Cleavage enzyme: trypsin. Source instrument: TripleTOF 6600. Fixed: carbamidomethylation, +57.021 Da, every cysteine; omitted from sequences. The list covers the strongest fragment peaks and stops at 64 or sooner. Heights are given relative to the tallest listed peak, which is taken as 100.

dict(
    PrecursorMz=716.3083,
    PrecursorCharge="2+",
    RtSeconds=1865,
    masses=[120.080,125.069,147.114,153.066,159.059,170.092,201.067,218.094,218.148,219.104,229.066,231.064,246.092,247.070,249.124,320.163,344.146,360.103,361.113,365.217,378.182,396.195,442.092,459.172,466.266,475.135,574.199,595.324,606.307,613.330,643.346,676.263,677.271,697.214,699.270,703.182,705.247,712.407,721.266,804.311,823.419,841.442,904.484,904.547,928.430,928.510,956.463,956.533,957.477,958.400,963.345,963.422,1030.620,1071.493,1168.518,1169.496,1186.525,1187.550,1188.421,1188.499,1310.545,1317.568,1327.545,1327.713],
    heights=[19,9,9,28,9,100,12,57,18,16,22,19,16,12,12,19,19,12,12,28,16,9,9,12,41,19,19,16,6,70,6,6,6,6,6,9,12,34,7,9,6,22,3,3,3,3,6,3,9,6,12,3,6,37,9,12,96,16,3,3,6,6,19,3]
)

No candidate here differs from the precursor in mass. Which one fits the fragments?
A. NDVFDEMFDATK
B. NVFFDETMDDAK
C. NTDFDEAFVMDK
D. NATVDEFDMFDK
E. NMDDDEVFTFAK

E = NMDDDEVFTFAK. Series b and y, matched ions: 2 for A, 3 for B, 2 for C, 2 for D and 13 for E.

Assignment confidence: 0.99
Marked peaks:
- imm. F, 120.080
- y1, 147.114
- a2, 218.094
- y2, 218.148
- b2-NH3, 229.066
- b2, 246.092
- internal FT, 249.124
- internal DEV, 344.146
- internal DDE, 360.103
- b3, 361.113
- y3, 365.217
- internal DDEV, 459.172
- y4, 466.266
- y5-H2O, 595.324
- y5, 613.330
- b6-NH3, 703.182
- y6, 712.407
- y7-H2O, 823.419
- y7, 841.442
- y8, 956.463
- y9, 1071.493
- y10-H2O, 1168.518
- y10-NH3, 1169.496
- y10, 1186.525
- y11, 1317.568